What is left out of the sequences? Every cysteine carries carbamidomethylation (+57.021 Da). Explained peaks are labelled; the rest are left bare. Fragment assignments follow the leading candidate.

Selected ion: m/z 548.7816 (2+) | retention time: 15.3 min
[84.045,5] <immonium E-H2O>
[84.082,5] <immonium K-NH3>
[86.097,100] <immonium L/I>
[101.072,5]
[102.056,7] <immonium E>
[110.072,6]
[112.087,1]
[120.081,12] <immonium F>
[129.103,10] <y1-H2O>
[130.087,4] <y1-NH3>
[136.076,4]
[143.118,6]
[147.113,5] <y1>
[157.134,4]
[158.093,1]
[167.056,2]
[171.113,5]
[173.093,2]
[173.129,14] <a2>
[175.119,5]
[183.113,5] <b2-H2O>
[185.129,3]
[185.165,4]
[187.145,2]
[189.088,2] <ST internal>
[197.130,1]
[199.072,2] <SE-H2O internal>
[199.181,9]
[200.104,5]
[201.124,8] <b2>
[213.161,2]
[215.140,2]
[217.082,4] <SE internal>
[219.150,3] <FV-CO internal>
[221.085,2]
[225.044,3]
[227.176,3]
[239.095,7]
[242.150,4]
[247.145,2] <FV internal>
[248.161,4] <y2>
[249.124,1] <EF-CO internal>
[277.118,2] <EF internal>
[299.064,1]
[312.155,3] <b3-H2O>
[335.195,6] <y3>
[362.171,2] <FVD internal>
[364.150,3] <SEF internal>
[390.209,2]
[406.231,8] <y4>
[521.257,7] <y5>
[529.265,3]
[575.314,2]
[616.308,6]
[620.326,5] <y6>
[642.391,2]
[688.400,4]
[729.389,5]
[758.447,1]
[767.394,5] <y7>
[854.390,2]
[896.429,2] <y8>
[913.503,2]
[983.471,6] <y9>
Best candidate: ISEFVDASTK
Est. probability: 0.99
Modifications: none
Formula: C48H77N11O18
Calculated mass: 1095.5448 Da
Backbone bonds with an ion: 9 of 9
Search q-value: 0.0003
Neutral mass: 1095.549 Da
Order not fixed by the main ion series: none

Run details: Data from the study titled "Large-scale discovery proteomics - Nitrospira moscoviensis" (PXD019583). The sample was taken from Nitrospira moscoviensis. The proteins underwent trypsin digestion. Data were collected on Q Exactive.